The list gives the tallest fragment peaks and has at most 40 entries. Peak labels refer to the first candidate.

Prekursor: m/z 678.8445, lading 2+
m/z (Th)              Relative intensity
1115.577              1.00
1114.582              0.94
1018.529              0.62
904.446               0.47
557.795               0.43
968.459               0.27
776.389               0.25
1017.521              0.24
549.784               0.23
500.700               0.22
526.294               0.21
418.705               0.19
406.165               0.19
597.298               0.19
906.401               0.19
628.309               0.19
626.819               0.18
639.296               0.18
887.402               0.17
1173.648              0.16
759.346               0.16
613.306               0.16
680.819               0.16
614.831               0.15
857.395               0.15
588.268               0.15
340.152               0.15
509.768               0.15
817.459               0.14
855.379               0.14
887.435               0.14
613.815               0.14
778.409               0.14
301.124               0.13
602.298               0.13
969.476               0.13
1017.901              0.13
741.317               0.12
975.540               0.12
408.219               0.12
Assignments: 526.29 is y4, 776.39 is y6 +SY, 904.45 is y7 +Q, 1017.52 is y8 +L, 1114.58 is y9 +P, 557.80 is y9²⁺, 968.46 is b8, 613.31 is y10-NH3²⁺, 1115.58 is y9 iso1
Match: NQPLQSYHELK 99%
PTMs: none
Calculated mass: 1355.6834 Da
Precursor error: -6.6 ppm
Matched intensity: 43%
Neutral mass: 1355.674 Da
Residues whose order the peaks leave open: N1-Q2, S6-Y7, E9-K11

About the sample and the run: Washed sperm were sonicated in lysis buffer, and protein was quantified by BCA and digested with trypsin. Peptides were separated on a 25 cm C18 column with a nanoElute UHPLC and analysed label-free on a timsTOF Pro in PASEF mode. Conditions of this sample: organism: Macaca fascicularis; material: sperm. For digestion, trypsin was used. The measurements were made on timsTOF Pro.